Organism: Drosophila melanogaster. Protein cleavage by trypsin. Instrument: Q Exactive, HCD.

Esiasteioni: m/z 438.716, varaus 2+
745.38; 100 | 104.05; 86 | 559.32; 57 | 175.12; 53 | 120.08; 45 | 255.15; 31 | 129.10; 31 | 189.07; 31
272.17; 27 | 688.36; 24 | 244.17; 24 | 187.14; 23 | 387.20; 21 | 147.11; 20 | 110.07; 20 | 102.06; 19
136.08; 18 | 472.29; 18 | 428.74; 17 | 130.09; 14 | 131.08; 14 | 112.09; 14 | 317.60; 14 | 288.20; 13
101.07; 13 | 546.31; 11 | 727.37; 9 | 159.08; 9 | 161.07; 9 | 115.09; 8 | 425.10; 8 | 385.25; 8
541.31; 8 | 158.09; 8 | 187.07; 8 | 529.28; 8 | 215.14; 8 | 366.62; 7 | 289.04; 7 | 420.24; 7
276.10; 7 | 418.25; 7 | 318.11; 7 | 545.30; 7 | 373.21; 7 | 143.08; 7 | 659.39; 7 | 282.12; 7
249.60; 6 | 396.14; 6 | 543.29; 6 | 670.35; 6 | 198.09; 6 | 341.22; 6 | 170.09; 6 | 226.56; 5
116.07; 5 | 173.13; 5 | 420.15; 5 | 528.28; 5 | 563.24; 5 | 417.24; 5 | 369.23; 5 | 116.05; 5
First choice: MGESSLPR
Confidence: firm
Modified residues: none
Theoretical neutral mass: 875.4171 Da
Cleavages seen: 7 of 7
Source protein: LD45195p (Non2, Q9VZY0)
Neutral mass: 875.417 Da
Order not fixed by the main ion series: none
Ion assignments: {"175.12": "y1 +R", "272.17": "y2 +P", "385.25": "y3 +L", "472.29": "y4 +S", "559.32": "y5 +S", "688.36": "y6 +E", "745.38": "y7 +G", "189.07": "b2 +MG", "158.09": "y1-NH3", "255.15": "y2-NH3", "541.31": "y5-H2O", "670.35": "y6-H2O", "727.37": "y7-H2O", "161.07": "a2", "159.08": "internal GE-CO", "187.07": "internal GE", "102.06": "immonium E", "104.05": "immonium M", "112.09": "immonium R-NH3"}